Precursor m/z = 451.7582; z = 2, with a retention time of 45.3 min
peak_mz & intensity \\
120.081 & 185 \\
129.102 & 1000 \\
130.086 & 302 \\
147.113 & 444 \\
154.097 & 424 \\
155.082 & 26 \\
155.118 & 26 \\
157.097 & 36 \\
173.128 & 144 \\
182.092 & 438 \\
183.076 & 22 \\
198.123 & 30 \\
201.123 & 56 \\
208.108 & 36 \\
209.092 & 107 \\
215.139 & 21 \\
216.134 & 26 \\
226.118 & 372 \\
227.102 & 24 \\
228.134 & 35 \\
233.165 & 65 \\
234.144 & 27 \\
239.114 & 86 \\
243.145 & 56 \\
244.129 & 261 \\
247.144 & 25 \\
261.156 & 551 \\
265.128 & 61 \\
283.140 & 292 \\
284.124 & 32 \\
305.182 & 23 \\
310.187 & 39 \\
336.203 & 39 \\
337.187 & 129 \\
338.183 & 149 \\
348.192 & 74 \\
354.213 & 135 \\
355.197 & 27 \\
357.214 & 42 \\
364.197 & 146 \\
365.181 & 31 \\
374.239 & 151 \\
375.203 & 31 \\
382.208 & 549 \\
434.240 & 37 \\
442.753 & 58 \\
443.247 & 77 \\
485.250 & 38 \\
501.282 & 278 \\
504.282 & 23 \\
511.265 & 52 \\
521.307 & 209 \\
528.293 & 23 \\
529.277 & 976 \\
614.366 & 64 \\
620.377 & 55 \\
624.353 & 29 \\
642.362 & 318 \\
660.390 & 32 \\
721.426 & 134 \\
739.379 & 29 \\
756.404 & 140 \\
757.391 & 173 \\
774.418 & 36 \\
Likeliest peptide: QAT(-18.01)VFLNK (very weak, 30%)
Precursor neutral mass: 901.502 Da
Peak labels: 147.113 = y1, 261.156 = y2, 374.239 = y3, 521.307 = y4, 620.377 = y5, 283.140 = b3, 382.208 = b4, 529.277 = b5, 642.362 = b6, 756.404 = b7, 129.102 = y1-H2O, 130.086 = y1-NH3, 243.145 = y2-H2O, 244.129 = y2-NH3, 357.214 = y3-NH3, 504.282 = y4-NH3, 182.092 = b2-H2O, 183.076 = b2-NH3, 265.128 = b3-H2O, 364.197 = b4-H2O, 365.181 = b4-NH3, 511.265 = b5-H2O, 624.353 = b6-H2O, 739.379 = b7-NH3, 354.213 = a4, 501.282 = a5, 614.366 = a6, 442.753 = precursor-H2O 2+, 443.247 = precursor-NH3 2+, 155.082 = internal AT(-18.01), 228.134 = internal LN, 247.144 = internal VF, 375.203 = internal FLN, 120.081 = imm(F)

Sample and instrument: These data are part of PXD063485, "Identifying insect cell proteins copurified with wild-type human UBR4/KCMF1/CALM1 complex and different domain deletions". organism=Trichoplusia ni. Sample conditions: strain: High Five cells; material: purified recombinant human UBR4/KCMF1/CALM1 complex with copurified insect proteins; extract: HisTrap affinity and size-exclusion purification. Protease for the digest: trypsin. Fragmentation by HCD; spectra measured on Orbitrap Exploris 480.